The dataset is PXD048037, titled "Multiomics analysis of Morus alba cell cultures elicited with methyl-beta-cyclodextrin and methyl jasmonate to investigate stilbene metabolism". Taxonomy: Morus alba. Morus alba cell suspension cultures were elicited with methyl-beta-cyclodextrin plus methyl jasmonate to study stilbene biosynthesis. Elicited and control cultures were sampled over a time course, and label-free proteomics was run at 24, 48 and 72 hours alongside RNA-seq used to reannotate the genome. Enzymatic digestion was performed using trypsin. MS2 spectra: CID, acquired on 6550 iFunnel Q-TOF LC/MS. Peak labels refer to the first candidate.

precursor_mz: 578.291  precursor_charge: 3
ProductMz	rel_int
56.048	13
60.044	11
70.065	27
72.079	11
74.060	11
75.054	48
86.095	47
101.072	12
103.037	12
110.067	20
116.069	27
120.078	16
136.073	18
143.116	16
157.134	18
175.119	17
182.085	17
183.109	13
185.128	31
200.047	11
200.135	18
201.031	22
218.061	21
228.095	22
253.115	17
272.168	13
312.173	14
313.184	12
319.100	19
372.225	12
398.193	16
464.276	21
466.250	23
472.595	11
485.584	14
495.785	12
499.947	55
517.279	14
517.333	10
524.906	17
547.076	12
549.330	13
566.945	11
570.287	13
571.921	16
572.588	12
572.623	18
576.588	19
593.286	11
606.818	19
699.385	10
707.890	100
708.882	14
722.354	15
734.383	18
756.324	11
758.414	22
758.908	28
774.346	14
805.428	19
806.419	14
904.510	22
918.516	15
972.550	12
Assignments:
m/z 175.119: y1 +R
m/z 312.173: y2 +H
m/z 734.383: y5 +WVH
m/z 805.428: y6 +A
m/z 918.516: y7 +L
m/z 707.890: y12^2
m/z 758.414: y13^2 +T
m/z 218.061: b2 +GC(cam)
m/z 699.385: y12-NH3^2
m/z 200.047: b2-H2O
m/z 572.623: p-NH3^3
m/z 60.044: imm S
m/z 70.065: imm P
m/z 72.079: imm V
m/z 74.060: imm T
m/z 86.095: imm L/I
m/z 101.072: imm Q
Ranking:
1) GC(cam)TPSQLALAWVHHR: strong
Modified residues: carbamidomethylation on C2
Monoisotopic mass: 1731.8627 Da
Backbone bonds with an ion: 7 of 14
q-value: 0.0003
From protein: NADP-dependent oxidoreductase domain-containing protein (L484_022319, W9QJ44)
Precursor neutral mass: 1731.851 Da
Residues whose order the peaks leave open: G1-C2, P4-A8, W11-H13